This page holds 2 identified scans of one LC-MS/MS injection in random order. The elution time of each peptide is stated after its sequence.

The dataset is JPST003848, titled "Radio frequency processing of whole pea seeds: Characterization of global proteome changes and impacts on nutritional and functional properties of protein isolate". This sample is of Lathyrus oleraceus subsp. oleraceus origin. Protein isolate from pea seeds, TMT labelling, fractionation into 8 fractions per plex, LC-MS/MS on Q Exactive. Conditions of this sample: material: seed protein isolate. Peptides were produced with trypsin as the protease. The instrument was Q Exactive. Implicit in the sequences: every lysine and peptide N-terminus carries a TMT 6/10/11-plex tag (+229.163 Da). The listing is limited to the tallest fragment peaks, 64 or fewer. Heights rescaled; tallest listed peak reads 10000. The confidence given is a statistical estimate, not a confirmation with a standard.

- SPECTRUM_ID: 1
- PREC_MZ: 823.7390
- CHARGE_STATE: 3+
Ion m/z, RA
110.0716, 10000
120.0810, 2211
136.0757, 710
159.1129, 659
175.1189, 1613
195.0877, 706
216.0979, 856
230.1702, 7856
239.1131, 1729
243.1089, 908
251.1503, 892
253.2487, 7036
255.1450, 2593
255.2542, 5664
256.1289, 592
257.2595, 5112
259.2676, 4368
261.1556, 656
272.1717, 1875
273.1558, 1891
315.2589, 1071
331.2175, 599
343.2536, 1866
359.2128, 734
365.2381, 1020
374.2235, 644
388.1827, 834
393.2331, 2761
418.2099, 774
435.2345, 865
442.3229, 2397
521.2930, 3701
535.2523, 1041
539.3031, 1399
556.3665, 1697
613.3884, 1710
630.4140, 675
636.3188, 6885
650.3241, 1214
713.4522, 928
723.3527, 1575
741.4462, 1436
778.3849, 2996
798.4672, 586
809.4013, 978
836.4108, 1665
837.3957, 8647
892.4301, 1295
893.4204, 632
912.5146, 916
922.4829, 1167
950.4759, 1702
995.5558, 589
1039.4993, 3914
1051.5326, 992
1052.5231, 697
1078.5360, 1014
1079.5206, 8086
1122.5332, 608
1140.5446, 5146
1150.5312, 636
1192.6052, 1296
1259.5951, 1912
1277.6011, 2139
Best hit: YQN[Deamidated]SNIEIHTFNQSQYPR (confidence 99%)
Peak identities: 175.1189: y1; 272.1717: y2; 435.2345: y3; 650.3241: y5; 778.3849: y6; 892.4301: y7; 1039.4993: y8; 1140.5446: y9; 1277.6011: y10; 393.2331: b1; 521.2930: b2; 636.3188: b3; 723.3527: b4; 837.3957: b5; 950.4759: b6; 1079.5206: b7; 1192.6052: b8; 255.1450: y2-NH3; 418.2099: y3-NH3; 1122.5332: y9-H2O; 1259.5951: y10-H2O; 365.2381: a1; 809.4013: a5; 922.4829: a6; 1051.5326: a7; 216.0979: int(QS); 239.1131: int(HT); 243.1089: int(NQ); 251.1503: int(IH); 110.0716: immonium H; 120.0810: immonium F; 136.0757: immonium Y; 230.1702: tag ion
Elution time: 47.6 minutes

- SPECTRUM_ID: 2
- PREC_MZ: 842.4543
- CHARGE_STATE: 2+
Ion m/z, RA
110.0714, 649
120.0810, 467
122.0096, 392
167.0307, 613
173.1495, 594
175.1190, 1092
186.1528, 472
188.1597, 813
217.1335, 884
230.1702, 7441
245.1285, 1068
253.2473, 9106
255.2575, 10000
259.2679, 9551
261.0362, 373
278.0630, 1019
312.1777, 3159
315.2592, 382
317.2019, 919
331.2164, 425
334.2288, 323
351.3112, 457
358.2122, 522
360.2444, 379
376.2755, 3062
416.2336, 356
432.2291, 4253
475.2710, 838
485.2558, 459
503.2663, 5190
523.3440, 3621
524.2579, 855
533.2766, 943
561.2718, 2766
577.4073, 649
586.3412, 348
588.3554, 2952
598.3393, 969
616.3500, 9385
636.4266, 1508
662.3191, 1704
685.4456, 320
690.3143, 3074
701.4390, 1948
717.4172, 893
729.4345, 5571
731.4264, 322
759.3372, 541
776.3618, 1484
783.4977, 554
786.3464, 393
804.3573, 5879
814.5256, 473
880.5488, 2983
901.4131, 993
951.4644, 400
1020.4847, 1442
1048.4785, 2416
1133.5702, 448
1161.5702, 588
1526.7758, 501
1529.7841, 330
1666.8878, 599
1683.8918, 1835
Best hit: SDQ[Deamidated]ENPFIFK (confidence 99%)
Peak identities: 376.2755: y1; 523.3440: y2; 636.4266: y3; 783.4977: y4; 880.5488: y5; 317.2019: b1; 432.2291: b2; 561.2718: b3; 690.3143: b4; 804.3573: b5; 901.4131: b6; 1048.4785: b7; 1161.5702: b8; 786.3464: b5-H2O; 533.2766: a3; 662.3191: a4; 776.3618: a5; 1020.4847: a7; 1133.5702: a8; 1683.8918: p; 358.2122: int(PFI); 120.0810: immonium F; 230.1702: tag ion
Elution time: 61.4 minutes